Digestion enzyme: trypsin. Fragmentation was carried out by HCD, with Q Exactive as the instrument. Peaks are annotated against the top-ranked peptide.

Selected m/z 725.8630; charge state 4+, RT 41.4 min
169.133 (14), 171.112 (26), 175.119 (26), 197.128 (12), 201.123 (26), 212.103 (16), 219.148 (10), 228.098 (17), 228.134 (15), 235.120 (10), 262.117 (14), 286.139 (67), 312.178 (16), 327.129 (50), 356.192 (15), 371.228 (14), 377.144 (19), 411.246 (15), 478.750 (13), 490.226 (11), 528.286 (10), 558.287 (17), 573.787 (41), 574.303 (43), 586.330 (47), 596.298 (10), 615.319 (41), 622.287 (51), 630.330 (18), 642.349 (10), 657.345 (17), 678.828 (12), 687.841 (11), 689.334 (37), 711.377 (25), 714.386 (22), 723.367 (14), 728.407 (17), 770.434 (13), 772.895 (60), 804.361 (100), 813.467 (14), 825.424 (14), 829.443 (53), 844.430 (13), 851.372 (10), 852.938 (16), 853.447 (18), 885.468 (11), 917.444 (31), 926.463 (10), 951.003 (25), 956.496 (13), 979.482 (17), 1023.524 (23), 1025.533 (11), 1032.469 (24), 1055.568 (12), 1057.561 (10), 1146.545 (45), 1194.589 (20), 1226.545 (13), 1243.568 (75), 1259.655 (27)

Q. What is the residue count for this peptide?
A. The peptide has 25 residues.

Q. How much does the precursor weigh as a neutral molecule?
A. In daltons, 2899.423, from (m/z − 1.00728) × 4.

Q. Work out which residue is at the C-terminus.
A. The residue is arginine (R).

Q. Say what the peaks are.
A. [(171.112, "b2"), (175.119, "y1"), (212.103, "PN internal"), (228.134, "IN internal"), (235.120, "PH internal"), (262.117, "NF internal"), (286.139, "b3"), (312.178, "y2"), (327.129, "PND internal"), (377.144, "NFD internal"), (411.246, "y3"), (478.750, "b9^2"), (490.226, "INFD internal"), (528.286, "b10^2"), (574.303, "y4"), (615.319, "b6-H2O"), (622.287, "y10^2"), (657.345, "PHVSHV internal"), (678.828, "y11^2"), (689.334, "y5"), (714.386, "b7-H2O"), (772.895, "b14^2"), (804.361, "y6"), (829.443, "b15^2"), (917.444, "y7"), (926.463, "b17-NH3^2"), (956.496, "b9"), (1032.469, "y8"), (1055.568, "b10"), (1226.545, "y10-NH3"), (1243.568, "y10")]

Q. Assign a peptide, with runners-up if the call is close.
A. GLDIPHVSHVINFDLPNDIDDYVHR [0.99]